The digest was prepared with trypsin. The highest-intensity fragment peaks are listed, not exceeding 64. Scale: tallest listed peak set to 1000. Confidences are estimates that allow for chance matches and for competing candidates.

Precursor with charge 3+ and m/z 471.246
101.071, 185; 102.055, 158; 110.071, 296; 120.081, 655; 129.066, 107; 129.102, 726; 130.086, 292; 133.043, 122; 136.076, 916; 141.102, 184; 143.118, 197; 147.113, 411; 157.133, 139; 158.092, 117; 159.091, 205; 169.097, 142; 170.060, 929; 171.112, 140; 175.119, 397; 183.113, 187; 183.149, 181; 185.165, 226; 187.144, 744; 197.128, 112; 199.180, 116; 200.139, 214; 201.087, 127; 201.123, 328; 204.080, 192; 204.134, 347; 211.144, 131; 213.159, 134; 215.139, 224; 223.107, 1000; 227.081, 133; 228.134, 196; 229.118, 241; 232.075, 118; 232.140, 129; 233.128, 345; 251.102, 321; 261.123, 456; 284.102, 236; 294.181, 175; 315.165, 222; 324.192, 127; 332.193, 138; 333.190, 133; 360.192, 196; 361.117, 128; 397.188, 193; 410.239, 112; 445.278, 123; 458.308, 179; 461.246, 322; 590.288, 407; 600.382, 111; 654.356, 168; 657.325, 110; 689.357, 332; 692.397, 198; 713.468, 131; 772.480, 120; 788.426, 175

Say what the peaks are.
175.119 = y1+, 232.140 = y2+, 333.190 = y3+, 590.288 = y5+, 689.357 = y6+, 788.426 = y7+, 251.102 = b2+, 158.092 = y1-NH3+, 223.107 = a2+, 360.192 = int(PYV), 101.071 = Imm-Q, 102.055 = Imm-E, 136.076 = Imm-Y

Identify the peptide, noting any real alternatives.
- SYIPYVVEQTGR (prob. 99%)

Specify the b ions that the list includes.
b2.

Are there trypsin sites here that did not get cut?
Missed cleavages: none.

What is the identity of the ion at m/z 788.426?
The ion observed at m/z 788.426 is y7+. It represents the last 7 residues (VVEQTGR), charge 1+.